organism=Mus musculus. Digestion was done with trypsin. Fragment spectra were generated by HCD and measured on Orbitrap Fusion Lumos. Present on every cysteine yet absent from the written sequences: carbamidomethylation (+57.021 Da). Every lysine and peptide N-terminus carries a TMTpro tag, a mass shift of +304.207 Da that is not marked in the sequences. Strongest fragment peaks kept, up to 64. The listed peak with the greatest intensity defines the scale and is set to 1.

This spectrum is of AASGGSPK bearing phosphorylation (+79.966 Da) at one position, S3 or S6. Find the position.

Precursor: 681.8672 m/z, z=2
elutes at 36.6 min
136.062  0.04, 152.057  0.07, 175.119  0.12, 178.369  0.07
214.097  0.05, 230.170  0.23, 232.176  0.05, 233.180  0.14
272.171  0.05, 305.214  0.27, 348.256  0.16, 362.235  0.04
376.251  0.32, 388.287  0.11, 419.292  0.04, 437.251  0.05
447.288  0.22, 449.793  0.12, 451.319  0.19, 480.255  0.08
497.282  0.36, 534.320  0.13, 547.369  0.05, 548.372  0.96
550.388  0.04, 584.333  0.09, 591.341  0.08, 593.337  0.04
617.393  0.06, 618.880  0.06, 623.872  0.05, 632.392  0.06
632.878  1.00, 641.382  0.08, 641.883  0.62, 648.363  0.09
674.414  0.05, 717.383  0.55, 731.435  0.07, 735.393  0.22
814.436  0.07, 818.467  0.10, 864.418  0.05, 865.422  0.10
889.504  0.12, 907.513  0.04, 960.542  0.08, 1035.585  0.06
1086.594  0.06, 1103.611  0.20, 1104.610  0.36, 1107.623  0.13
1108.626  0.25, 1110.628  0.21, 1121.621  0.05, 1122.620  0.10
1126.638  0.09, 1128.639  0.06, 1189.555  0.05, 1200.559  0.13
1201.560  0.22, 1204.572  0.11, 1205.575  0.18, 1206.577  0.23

On the basis of b3 at 534.320, b4 at 591.341 and b5 at 648.363, the site that fits is S6, not S3. The site of modification is S6; the peptide is AASGGS[Phospho]PK.

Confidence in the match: 0.99
Matched peaks: 305.214 -> cleaved tag, 348.256 -> a1, 376.251 -> b1, 419.292 -> a2, 447.288 -> b2, 451.319 -> y1, 534.320 -> b3, 548.372 -> y2, 591.341 -> b4, 617.393 -> y3-H3PO4, 632.878 -> p-H3PO4++, 648.363 -> b5, 674.414 -> y4-H3PO4, 717.383 -> b6-H3PO4, 731.435 -> y5-H3PO4, 814.436 -> b7-H3PO4, 818.467 -> y6-H3PO4, 889.504 -> y7-H3PO4